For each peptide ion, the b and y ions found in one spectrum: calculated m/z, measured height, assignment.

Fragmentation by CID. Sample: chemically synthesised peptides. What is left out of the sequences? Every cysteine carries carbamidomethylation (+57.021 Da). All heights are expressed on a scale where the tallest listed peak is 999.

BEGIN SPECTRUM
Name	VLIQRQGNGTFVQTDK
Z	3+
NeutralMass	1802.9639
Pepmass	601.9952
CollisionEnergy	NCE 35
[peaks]
182.10=1 y3²⁺;
213.16=91 b2;
246.13=10 y4²⁺;
262.14=13 y2;
326.24=44 b3;
363.19=30 y3;
369.20=28 y6²⁺;
369.73=28 b6²⁺;
398.25=23 b7²⁺;
419.72=16 y7²⁺;
448.23=25 y8²⁺;
454.30=34 b4;
455.27=45 b8²⁺;
483.78=34 b9²⁺;
491.25=52 y4;
505.25=31 y9²⁺;
533.76=30 y10²⁺;
534.30=95 b10²⁺;
590.31=726 y5;
607.84=3 b11²⁺;
610.40=14 b5;
657.37=17 b12²⁺;
675.84=112 y12²⁺;
721.40=27 b13²⁺;
737.38=128 y6;
738.46=52 b6;
739.87=171 y13²⁺;
771.92=21 b14²⁺;
795.48=85 b7;
796.41=999 y14²⁺;
829.44=43 b15²⁺;
838.43=72 y7;
852.96=72 y15²⁺;
895.45=37 y8;
909.53=13 b8;
966.55=8 b9;
1009.49=5 y9;
1066.52=8 y10;
1067.60=8 b10;
1194.57=1 y11;
1214.66=2 b11;
1313.73=1 b12
END SPECTRUM

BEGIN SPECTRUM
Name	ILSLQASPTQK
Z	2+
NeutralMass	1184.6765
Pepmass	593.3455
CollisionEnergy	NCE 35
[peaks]
227.18=214 b2;
275.17=20 y2;
280.66=3 y5²⁺;
314.21=141 b3;
316.17=1 y6²⁺;
376.22=33 y3;
380.20=49 y7²⁺;
427.29=67 b4;
436.75=22 y8²⁺;
473.27=817 y4;
480.26=193 y9²⁺;
555.35=237 b5;
560.30=753 y5;
626.39=268 b6;
631.34=744 y6;
713.42=266 b7;
759.40=640 y7;
810.47=12 b8;
872.48=185 y8;
911.52=23 b9;
959.52=999 y9;
1039.58=90 b10;
1072.60=29 y10
END SPECTRUM

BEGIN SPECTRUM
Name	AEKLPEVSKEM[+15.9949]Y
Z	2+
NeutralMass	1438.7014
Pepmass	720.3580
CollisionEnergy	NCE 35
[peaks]
201.09=1 b2;
329.12=73 y2;
329.18=73 b3;
334.68=1 b6²⁺;
384.22=1 b7²⁺;
442.27=442 b4;
451.20=4 y7²⁺;
458.16=7 y3;
499.73=21 y8²⁺;
539.32=32 b5;
556.27=21 y9²⁺;
556.30=21 b10²⁺;
586.25=33 y4;
620.32=164 y10²⁺;
629.82=83 b11²⁺;
668.36=22 b6;
673.29=122 y5;
684.84=19 y11²⁺;
767.43=62 b7;
772.35=48 y6;
854.46=20 b8;
901.40=20 y7;
982.56=23 b9;
998.45=999 y8;
1111.53=139 y9;
1111.60=139 b10;
1239.63=6 y10;
1258.63=1 b11
END SPECTRUM

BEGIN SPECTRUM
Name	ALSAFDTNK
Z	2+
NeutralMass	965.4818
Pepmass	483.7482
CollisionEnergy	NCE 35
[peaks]
147.11=2 y1;
185.13=210 b2;
239.12=1 y4²⁺;
261.16=9 y2;
272.16=57 b3;
312.65=3 y5²⁺;
343.20=41 b4;
348.17=1 y6²⁺;
362.20=33 y3;
391.69=76 y7²⁺;
448.23=31 y8²⁺;
477.23=60 y4;
490.27=24 b5;
605.29=25 b6;
624.30=258 y5;
695.34=128 y6;
706.34=10 b7;
782.37=999 y7;
820.38=9 b8;
895.45=2 y8
END SPECTRUM

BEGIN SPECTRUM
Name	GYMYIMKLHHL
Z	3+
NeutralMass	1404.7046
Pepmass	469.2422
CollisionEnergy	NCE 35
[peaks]
135.08=1 y2²⁺;
136.08=32 imm. Y;
221.09=83 b2;
260.16=5 y4²⁺;
269.16=9 y2;
324.20=10 y5²⁺;
352.13=17 b3;
389.72=31 y6²⁺;
406.22=11 y3;
444.21=7 b7²⁺;
446.27=68 y7²⁺;
500.75=2 b8²⁺;
515.20=5 b4;
519.30=23 y4;
527.80=219 y8²⁺;
569.28=6 b9²⁺;
593.32=999 y9²⁺;
628.28=6 b5;
637.81=37 b10²⁺;
674.85=10 y10²⁺;
759.32=3 b6;
778.44=9 y6;
887.42=1 b7;
891.52=4 y7;
1000.50=1 b8;
1054.59=1 y8
END SPECTRUM

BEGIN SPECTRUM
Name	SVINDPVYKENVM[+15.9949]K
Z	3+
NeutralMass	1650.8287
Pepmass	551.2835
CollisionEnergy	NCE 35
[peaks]
187.11=51 b2;
197.11=1 y3²⁺;
254.13=1 y4²⁺;
294.15=1 y2;
300.19=12 b3;
318.65=1 y5²⁺;
382.70=3 y6²⁺;
393.22=1 y3;
414.23=3 b4;
464.23=4 y7²⁺;
507.26=2 y4;
513.77=3 y8²⁺;
529.26=15 b5;
562.29=40 y9²⁺;
573.30=1 b10²⁺;
619.81=30 y10²⁺;
626.31=1 b6;
630.32=1 b11²⁺;
636.30=1 y5;
676.83=159 y11²⁺;
679.85=2 b12²⁺;
725.38=11 b7;
733.37=999 y12²⁺;
753.37=3 b13²⁺;
764.40=1 y6;
888.45=1 b8;
927.46=1 y7;
1016.54=1 b9;
1026.53=1 y8;
1123.58=1 y9
END SPECTRUM